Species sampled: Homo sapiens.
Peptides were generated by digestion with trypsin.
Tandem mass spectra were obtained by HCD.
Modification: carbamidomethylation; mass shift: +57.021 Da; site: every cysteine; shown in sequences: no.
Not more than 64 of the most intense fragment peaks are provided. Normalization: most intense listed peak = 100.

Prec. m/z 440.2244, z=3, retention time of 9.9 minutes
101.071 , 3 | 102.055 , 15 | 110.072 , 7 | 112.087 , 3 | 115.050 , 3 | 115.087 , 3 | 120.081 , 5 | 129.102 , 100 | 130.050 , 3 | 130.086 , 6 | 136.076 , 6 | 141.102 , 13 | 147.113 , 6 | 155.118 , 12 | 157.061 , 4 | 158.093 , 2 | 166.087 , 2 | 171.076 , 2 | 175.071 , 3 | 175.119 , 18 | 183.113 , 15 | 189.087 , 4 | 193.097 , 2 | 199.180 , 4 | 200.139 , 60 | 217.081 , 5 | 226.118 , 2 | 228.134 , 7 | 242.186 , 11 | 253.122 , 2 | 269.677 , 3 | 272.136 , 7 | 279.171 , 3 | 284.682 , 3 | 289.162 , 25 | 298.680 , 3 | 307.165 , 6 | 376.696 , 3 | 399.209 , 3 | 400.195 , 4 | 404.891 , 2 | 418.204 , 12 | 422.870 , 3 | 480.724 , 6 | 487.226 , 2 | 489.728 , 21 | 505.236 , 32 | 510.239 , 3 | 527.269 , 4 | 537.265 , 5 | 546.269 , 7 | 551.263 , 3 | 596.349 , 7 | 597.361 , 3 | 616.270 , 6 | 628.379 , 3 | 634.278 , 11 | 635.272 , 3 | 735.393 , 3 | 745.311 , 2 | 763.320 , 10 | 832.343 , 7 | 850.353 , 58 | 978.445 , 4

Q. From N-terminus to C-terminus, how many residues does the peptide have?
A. 11 residues in total.

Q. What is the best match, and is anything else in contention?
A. NILKSEESENR
Est. probability: 0.99
Also possible: none

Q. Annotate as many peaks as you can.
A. 102.055 immonium E | 112.087 immonium R-NH3 | 158.093 y1-NH3 | 175.119 y1 | 189.087 int. SE-CO | 200.139 a2 | 217.081 int. SE | 228.134 b2 | 242.186 int. LK | 253.122 y4++ | 272.136 y2-NH3 | 289.162 y2 | 399.209 b7-NH3++ | 400.195 y3-H2O | 418.204 y3 | 480.724 y8-H2O++ | 487.226 y4-H2O | 489.728 y8++ | 505.236 y4 | 537.265 y9-H2O++ | 546.269 y9++ | 616.270 y5-H2O | 634.278 y5 | 745.311 y6-H2O | 763.320 y6 | 832.343 y7-H2O | 850.353 y7 | 978.445 y8

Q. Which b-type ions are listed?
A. b2.

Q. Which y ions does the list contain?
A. y1, y2, y3, y4, y5, y6, y7, y8 and y9.

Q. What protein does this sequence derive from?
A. Testis-specific gene 10 protein (TSGA10, Q9BZW7), residues 401 to 411.